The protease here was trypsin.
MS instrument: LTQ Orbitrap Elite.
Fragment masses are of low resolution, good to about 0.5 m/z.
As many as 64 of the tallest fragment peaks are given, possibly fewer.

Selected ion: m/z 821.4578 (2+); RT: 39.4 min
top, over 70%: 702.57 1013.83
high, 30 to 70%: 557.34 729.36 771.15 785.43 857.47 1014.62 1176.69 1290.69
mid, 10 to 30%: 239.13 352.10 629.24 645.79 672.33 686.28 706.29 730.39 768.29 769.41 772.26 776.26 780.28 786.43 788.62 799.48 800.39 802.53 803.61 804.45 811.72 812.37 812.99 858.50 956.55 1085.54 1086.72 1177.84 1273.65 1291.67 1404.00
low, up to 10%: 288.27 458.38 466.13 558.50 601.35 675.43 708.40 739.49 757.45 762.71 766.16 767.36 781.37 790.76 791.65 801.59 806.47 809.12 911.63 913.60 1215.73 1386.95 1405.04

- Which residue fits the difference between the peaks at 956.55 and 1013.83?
  Peak-to-peak difference 57.28; matches glycine (G), residue mass 57.02.

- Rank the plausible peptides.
  THINYGVKGDVAVIR
Chance of being right: 0.99

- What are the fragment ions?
  288.27 [y2] | 458.38 [y4] | 557.34 [y5] | 672.33 [y6] | 729.36 [y7] | 857.47 [y8] | 956.55 [y9] | 1013.83 [y10] | 1176.69 [y11] | 1290.69 [y12] | 645.79 [y12^2+] | 702.57 [y13^2+] | 771.15 [y14^2+] | 239.13 [b2] | 352.10 [b3] | 466.13 [b4] | 629.24 [b5] | 686.28 [b6] | 785.43 [b7] | 913.60 [b8] | 1085.54 [b10] | 1273.65 [y12-NH3] | 1386.95 [y13-NH3] | 767.36 [b7-H2O] | 768.29 [b7-NH3] | 601.35 [a5] | 812.37 [precursor-H2O^2+] | 558.50 [y5 iso1] | 730.39 [y7 iso1] | 858.50 [y8 iso1] | 1086.72 [b10 iso1] | 1177.84 [y11 iso1] | 1291.67 [y12 iso1]